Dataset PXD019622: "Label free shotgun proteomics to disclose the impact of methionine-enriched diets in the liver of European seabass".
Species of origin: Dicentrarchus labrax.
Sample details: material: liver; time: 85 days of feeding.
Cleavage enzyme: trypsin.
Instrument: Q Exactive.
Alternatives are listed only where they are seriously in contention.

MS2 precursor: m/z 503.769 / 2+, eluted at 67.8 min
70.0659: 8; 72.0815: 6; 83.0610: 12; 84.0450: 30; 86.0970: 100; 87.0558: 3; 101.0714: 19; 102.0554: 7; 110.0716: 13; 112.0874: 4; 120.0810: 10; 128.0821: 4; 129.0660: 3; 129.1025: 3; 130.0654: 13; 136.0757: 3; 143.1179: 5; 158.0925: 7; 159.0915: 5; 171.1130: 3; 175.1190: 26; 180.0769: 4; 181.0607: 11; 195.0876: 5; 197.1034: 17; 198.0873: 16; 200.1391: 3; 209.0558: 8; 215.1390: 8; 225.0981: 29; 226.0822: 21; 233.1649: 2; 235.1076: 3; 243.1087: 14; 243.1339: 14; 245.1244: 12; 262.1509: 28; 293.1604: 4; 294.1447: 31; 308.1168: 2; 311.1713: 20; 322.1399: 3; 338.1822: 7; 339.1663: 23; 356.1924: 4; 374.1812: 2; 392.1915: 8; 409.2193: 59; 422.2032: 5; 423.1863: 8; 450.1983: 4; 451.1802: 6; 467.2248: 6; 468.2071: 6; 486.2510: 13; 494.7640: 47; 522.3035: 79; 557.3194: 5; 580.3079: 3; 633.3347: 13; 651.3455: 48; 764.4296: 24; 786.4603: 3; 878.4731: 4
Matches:
* QNLELFSR, probability 99%
Chemical formula: C44H71N13O14 | Calculated mass: 1005.5243 Da | Bonds covered: 7 of 7 | Precursor neutral mass: 1005.523 Da | Residues whose order the peaks leave open: none
Labelled peaks: 175.12 y1 | 262.15 y2 | 409.22 y3 | 522.30 y4 | 651.35 y5 | 764.43 y6 | 878.47 y7 | 243.11 b2 | 356.19 b3 | 158.09 y1-NH3 | 245.12 y2-NH3 | 392.19 y3-NH3 | 633.33 y5-H2O | 225.10 b2-H2O | 226.08 b2-NH3 | 338.18 b3-H2O | 339.17 b3-NH3 | 467.22 b4-H2O | 468.21 b4-NH3 | 580.31 b5-H2O | 101.07 a1 | 494.76 p-H2O++ | 215.14 int LE-CO | 235.11 int FS | 243.13 int LE | 84.05 immonium E-H2O | 86.10 immonium L/I | 87.06 immonium N | 102.06 immonium E | 112.09 immonium R-NH3 | 120.08 immonium F